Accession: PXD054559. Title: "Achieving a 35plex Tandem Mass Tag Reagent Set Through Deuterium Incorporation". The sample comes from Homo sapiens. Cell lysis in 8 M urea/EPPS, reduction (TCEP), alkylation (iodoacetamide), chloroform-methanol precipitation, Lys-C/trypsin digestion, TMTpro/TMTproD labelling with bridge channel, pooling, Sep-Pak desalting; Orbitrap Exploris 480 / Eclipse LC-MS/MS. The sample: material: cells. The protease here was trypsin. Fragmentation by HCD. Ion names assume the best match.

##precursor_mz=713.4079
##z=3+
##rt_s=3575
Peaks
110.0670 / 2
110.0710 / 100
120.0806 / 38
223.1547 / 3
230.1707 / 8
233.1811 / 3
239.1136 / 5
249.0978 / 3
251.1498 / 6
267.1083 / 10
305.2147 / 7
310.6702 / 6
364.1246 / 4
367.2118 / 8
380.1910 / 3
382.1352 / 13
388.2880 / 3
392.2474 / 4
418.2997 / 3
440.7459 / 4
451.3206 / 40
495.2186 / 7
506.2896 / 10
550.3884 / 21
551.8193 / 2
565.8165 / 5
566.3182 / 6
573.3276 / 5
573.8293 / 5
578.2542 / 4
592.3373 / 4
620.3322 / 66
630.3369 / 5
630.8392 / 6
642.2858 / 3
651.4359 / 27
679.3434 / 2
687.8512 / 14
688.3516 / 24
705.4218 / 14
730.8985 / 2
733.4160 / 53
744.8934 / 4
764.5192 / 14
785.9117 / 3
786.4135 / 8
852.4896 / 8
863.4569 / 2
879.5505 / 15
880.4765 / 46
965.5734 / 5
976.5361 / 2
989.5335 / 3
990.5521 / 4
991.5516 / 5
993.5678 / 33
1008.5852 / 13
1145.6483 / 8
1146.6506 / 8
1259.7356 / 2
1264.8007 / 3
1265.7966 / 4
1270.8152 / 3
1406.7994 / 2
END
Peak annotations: 110.07 is Imm-H, 120.08 is Imm-F, 223.15 is LH-CO internal, 239.11 is HE-CO internal, 249.10 is HE-H2O internal, 251.15 is LH internal, 267.11 is HE internal, 305.21 is whole tag, 364.12 is HED-H2O internal, 380.19 is LHE internal, 382.14 is HED internal, 392.25 is b1+, 451.32 is y1+, 495.22 is LHED internal, 506.29 is b2+, 550.39 is y2+, 565.82 is b7++, 566.32 is b7++ isotope, 573.33 is y7++, 573.83 is y7++ isotope, 592.34 is a3+, 620.33 is b3+, 630.34 is b8++, 630.84 is b8++ isotope, 651.44 is y3+, 679.34 is b9-NH3++, 687.85 is b9++, 705.42 is a4+, 733.42 is b4+, 764.52 is y4+, 785.91 is b11-H2O++, 852.49 is a5+, 863.46 is b5-NH3+, 879.55 is y5+, 880.48 is b5+, 965.57 is a6+, 976.54 is b6-NH3+, 993.57 is b6+, 1008.59 is y6+, 1145.65 is y7+, 1146.65 is y7+ isotope
Rank 1: (tmtpro)-SNNIFLHEDLTVK(tmtpro)
Estimated probability: 0.99
Mods: a TMTpro tag on the N-terminus and a TMTpro tag on K13
Calculated mass: 2137.2028 Da
Explained intensity: 85%
Bonds covered: 12 of 12
Protein: Serine/threonine-protein kinase B-raf (BRAF, P15056)
Measured neutral mass: 2137.202 Da
Residues whose order the peaks leave open: none